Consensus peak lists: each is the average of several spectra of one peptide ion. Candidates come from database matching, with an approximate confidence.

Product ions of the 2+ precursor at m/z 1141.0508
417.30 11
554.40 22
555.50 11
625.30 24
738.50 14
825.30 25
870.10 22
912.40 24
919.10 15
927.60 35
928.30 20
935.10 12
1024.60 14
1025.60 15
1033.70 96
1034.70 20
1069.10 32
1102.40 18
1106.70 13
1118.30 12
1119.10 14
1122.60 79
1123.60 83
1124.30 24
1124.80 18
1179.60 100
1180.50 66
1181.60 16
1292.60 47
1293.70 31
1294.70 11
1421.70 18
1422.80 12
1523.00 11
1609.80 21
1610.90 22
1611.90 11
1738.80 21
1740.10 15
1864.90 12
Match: SGAPDDESTELGPLSSLAHLER (99%)
PTMs: none
Explained intensity: 72%
Protein match: Gamma-aminobutyraldehyde dehydrogenase (patD, P77674)
Order not fixed by the main ion series: S1-G2, P4-D5, S8-T9, L20-R22
What each peak is:
417.30,y3
554.40,y4
625.30,y5
738.50,y6
825.30,y7
870.10,y16++
912.40,y8
927.60,y17++
1024.60,y19-H2O++
1025.60,y9
1033.70,y19++
1069.10,y20++
1102.40,b11
1122.60,y10
1179.60,y11
1180.50,y11 isotope
1292.60,y12
1293.70,y12 isotope
1421.70,y13
1422.80,y13 isotope
1609.80,y15
1610.90,y15 isotope
1738.80,y16
1864.90,b19

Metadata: Taxonomy: Escherichia coli. Acquired with CID fragmentation. Fragment m/z values are accurate only to about 0.5.